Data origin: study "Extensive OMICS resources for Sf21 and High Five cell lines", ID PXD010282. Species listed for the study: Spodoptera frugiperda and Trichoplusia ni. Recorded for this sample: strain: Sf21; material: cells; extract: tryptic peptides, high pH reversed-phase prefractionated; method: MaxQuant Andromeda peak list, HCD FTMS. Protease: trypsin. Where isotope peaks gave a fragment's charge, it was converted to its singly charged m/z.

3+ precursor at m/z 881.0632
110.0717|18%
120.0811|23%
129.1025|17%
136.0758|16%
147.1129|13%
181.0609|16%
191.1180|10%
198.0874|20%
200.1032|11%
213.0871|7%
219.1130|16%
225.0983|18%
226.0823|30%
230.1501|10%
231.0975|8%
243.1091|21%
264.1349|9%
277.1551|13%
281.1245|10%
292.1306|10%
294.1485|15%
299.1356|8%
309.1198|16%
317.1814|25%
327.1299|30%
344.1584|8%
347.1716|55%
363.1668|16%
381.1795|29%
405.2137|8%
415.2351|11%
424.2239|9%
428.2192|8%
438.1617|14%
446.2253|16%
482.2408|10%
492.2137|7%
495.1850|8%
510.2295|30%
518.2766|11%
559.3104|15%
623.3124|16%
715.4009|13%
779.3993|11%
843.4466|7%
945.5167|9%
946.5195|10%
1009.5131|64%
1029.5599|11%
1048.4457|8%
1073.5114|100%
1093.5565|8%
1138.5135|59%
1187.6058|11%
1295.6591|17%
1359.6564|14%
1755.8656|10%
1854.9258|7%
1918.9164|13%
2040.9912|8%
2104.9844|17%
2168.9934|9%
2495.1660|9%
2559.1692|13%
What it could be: {"QNTEGEYAM[Oxidation]LEHESVQGVIESM[Oxidation]K": "firm"}
Modified residues: oxidation on M9 and oxidation on M22
Theoretical neutral mass: 2640.1683 Da
Mass error: -0.2 ppm
Intensity explained: 44%
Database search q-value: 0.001
Observed mass: 2640.168 Da
Residues the ladder does not order: Q1-N2, G5-E11, H12-E13, S14-Q16, G17-V18
Explained peaks:
110.0717|18% imm(H)
120.0811|23% unknown
129.1025|17% y_1-H2O
136.0758|16% imm(Y)
147.1129|13% y_1
181.0609|16% unknown
191.1180|10% unknown
198.0874|20% unknown
200.1032|11% unknown
213.0871|7% unknown
219.1130|16% unknown
225.0983|18% b_2-H2O
226.0823|30% b_2-NH3
230.1501|10% y_2-CH4SO
231.0975|8% unknown
243.1091|21% b_2
264.1349|9% unknown
277.1551|13% unknown
281.1245|10% unknown
292.1306|10% unknown
294.1485|15% y_2
299.1356|8% unknown
309.1198|16% unknown
317.1814|25% y_3-CH4SO
327.1299|30% b_3-NH3
344.1584|8% b_3
347.1716|55% unknown
363.1668|16% y_3-H2O
381.1795|29% y_3
405.2137|8% unknown
415.2351|11% unknown
424.2239|9% unknown
428.2192|8% unknown
438.1617|14% unknown
446.2253|16% y_4-CH4SO
482.2408|10% unknown
492.2137|7% y_4-H2O
495.1850|8% unknown
510.2295|30% y_4
518.2766|11% unknown
559.3104|15% y_5-CH4SO
623.3124|16% y_5
715.4009|13% y_7-CH4SO
779.3993|11% y_7
843.4466|7% unknown
945.5167|9% unknown
946.5195|10% unknown
1009.5131|64% unknown
1029.5599|11% y_10-CH4SO
1048.4457|8% unknown
1073.5114|100% unknown
1093.5565|8% y_10
1138.5135|59% unknown
1187.6058|11% unknown
1295.6591|17% y_12-CH4SO
1359.6564|14% y_12
1755.8656|10% y_16-CH4SO
1854.9258|7% unknown
1918.9164|13% y_17-CH4SO
2040.9912|8% unknown
2104.9844|17% y_19-CH4SO
2168.9934|9% y_19
2495.1660|9% unknown
2559.1692|13% unknown